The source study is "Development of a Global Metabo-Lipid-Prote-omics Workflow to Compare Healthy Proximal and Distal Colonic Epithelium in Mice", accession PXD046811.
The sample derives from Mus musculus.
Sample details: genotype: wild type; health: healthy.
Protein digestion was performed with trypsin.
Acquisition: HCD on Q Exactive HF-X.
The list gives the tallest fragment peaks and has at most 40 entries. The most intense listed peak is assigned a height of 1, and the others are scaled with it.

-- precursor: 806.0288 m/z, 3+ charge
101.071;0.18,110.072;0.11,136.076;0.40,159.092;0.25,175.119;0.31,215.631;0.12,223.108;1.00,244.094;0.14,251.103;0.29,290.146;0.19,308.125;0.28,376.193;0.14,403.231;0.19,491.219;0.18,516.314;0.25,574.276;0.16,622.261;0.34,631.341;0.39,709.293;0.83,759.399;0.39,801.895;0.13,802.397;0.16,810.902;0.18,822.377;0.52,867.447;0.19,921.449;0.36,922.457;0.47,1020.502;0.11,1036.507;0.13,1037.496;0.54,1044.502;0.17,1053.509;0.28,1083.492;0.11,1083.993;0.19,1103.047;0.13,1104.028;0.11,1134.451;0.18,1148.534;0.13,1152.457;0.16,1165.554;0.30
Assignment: SYGMWAHSMTVQDYQDLIDR [almost certain]
Mods: none
Calculated monoisotopic mass: 2415.0624 Da
Matched intensity: 62%
Backbone bonds with an ion: 12 of 19
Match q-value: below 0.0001
Source protein: Arginyl-tRNA--protein transferase 1 (Ate1, Q9Z2A5)
Position in protein: 34-53
Order not fixed by the main ion series: S1-Y2, M4-T10
Marked peaks:
223.108 → a2
1037.496 → y8
922.457 → y7
136.076 → Y immonium
759.399 → y6
631.341 → y5
175.119 → y1
1165.554 → y9
251.103 → b2
308.125 → b3
159.092 → W immonium
516.314 → y4
1083.993 → y18(2+)+i
290.146 → y2
403.231 → y3
1134.451 → b10-H2O
101.071 → Q immonium
1152.457 → b10
574.276 → y9-H2O(2+)
244.094 → QD internal
1148.534 → y9-NH3
1083.492 → y18(2+)
110.072 → H immonium